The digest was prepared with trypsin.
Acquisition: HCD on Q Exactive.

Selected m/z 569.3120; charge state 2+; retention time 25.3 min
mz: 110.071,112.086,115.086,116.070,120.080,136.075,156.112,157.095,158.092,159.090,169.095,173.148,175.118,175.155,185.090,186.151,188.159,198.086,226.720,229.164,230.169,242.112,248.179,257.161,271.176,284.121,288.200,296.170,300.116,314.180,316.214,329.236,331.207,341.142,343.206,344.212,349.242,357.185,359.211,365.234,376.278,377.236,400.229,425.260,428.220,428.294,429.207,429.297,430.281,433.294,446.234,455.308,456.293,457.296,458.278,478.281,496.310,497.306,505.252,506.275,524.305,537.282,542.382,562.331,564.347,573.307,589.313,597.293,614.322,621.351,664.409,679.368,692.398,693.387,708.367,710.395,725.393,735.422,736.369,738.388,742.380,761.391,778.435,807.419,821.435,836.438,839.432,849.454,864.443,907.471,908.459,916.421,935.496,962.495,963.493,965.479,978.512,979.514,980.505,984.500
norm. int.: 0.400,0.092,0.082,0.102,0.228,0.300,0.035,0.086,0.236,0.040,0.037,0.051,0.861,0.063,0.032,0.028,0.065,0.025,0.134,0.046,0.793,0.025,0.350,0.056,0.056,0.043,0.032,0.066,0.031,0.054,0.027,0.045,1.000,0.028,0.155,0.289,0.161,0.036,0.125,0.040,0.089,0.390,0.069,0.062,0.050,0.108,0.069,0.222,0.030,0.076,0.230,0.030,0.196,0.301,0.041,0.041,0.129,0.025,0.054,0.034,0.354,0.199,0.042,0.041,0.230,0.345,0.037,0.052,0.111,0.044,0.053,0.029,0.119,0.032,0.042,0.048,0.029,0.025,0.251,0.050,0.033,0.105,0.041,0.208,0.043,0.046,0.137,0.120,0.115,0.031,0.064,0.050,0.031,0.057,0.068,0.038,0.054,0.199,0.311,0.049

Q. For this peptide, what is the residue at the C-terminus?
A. Residue: arginine (R).

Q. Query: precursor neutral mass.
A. First m/z − 1.00728, then × 2: 1136.609 Da.

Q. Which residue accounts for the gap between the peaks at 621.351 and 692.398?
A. Observed difference: 71.047. Matching residue: alanine (A). Residue mass: 71.037.

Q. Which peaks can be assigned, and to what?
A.
* 175.118 = y1 +R
* 331.207 = y3 +GV
* 446.234 = y4 +N[Deamidated]
* 614.322 = y6 +PA
* 761.391 = y7 +F
* 377.236 = b1 +[TMT6plex]-F
* 524.305 = b2 +F
* 621.351 = b3 +P
* 692.398 = b4 +A
* 807.419 = b5 +N[Deamidated]
* 864.443 = b6 +G
* 158.092 = y1-NH3
* 257.161 = y2-NH3
* 314.180 = y3-NH3
* 428.220 = y4-H2O
* 429.207 = y4-NH3
* 597.293 = y6-NH3
* 349.242 = a1
* 496.310 = a2
* 664.409 = a4
* 836.438 = a6
* 284.121 = int PAN[Deamidated]
* 341.142 = int PAN[Deamidated]G
* 112.086 = immonium R-NH3
* 120.080 = immonium F
* 230.169 = tag ion
* 497.306 = a2 M+1

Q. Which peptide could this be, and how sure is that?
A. [TMT6plex]-FFPAN[Deamidated]GVR (0.99)

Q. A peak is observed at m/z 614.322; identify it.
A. The peak at m/z 614.322 is the ion y6, which here means the last 6 residues (PANGVR), charge 1+.

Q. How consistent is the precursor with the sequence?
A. m/z calculated: 569.3163. Resulting error: -7.6 ppm.

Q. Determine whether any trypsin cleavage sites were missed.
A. None were missed.

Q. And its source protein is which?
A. HXXXD-type acyl-transferase family protein (At5g67150, A0A5S9YI09), residues 131 to 138; the same sequence is also encoded elsewhere (other genes: 1).